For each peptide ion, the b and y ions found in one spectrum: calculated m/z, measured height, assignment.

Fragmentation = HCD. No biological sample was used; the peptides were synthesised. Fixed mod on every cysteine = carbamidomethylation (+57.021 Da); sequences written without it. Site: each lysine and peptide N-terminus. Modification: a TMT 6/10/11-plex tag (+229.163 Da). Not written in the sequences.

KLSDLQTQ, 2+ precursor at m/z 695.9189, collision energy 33
ion at 1244.761, 40 b7
ion at 1143.714, 200 b6
ion at 1015.655, 120 b5
ion at 902.571, 150 b4
ion at 787.544, 20 b3
ion at 700.512, 40 b2
ion at 622.884, 710 b7^2
ion at 587.428, 60 b1
ion at 572.361, 1000 b6^2
ion at 508.331, 220 b5^2
ion at 451.789, 780 b4^2
ion at 376.183, 30 y3
ion at 248.124, 330 y2
ion at 147.076, 150 y1

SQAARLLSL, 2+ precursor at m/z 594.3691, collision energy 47
ion at 871.536, 50 y8
ion at 856.520, 10 b6
ion at 743.477, 60 y7
ion at 672.440, 60 y6
ion at 601.403, 40 y5
ion at 587.335, 450 b4
ion at 528.822, 50 b8^2
ion at 516.298, 1000 b3
ion at 485.306, 60 b7^2
ion at 445.261, 760 b2
ion at 428.764, 100 b6^2
ion at 372.222, 670 b5^2
ion at 332.218, 20 y3
ion at 317.202, 390 b1
ion at 219.134, 410 y2
ion at 132.102, 250 y1

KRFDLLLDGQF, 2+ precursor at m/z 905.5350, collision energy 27
ion at 1005.625, 60 b4
ion at 822.995, 170 b10^2
ion at 805.445, 30 y7
ion at 758.966, 50 b9^2
ion at 730.456, 1000 b8^2
ion at 672.942, 90 b7^2
ion at 616.400, 60 b6^2
ion at 587.428, 20 b1
ion at 579.277, 10 y5
ion at 559.858, 40 b5^2